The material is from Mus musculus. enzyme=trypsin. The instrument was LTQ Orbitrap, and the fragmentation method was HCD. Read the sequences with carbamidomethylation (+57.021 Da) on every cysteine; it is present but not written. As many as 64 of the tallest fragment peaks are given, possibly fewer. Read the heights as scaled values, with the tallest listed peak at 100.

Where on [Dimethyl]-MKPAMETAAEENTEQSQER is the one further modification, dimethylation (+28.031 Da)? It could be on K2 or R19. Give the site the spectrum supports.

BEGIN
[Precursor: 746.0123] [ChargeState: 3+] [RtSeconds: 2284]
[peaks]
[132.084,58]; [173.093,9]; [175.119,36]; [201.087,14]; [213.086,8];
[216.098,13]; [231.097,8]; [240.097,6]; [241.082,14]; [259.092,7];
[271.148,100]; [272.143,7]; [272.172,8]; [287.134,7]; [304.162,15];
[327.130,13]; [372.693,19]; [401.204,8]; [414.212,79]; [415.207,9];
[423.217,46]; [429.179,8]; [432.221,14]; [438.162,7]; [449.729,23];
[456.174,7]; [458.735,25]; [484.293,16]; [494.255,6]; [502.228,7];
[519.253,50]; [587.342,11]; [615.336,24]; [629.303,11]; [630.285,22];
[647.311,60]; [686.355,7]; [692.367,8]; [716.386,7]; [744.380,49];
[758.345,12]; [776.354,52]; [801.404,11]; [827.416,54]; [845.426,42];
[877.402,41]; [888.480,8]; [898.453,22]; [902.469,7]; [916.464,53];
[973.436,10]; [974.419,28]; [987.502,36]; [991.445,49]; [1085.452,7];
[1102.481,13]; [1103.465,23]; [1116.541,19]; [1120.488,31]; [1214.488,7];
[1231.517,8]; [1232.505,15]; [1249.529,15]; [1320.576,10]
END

The site is K2, that is, [Dimethyl]-MK[Dimethyl]PAMETAAEENTEQSQER. The fragment evidence, y5+ at 647.311, y6+ at 776.354 and b8+ at 916.464, agrees with K2 but not with R19.

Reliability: fairly confident
Ions assigned: 132.08 [a1+], 173.09 [internal-TA], 175.12 [y1+], 201.09 [internal-AE], 213.09 [internal-ET-H2O], 216.10 [internal-NT], 231.10 [internal-ET], 241.08 [internal-EE-H2O], 259.09 [internal-EE], 287.13 [y2-NH3+], 304.16 [y2+], 372.69 [b6++], 414.21 [y3-H2O+], 423.22 [b7++], 429.18 [internal-PAME], 432.22 [y3+], 449.73 [b8-H2O++], 458.74 [b8++], 484.29 [b4+], 494.26 [b9++], 502.23 [y4-NH3+], 519.25 [y4+], 587.34 [a5+], 615.34 [b5+], 629.30 [y5-H2O+], 630.29 [y5-NH3+], 647.31 [y5+], 716.39 [a6+], 744.38 [b6+], 758.35 [y6-H2O+], 776.35 [y6+], 827.42 [b7-H2O+], 845.43 [b7+], 877.40 [y7+], 898.45 [b8-H2O+], 916.46 [b8+], 973.44 [y8-H2O+], 974.42 [y8-NH3+], 987.50 [b9+], 991.45 [y8+], 1102.48 [y9-H2O+], 1103.47 [y9-NH3+], 1116.54 [b10+], 1120.49 [y9+], 1231.52 [y10-H2O+], 1232.51 [y10-NH3+], 1249.53 [y10+], 1320.58 [y11+]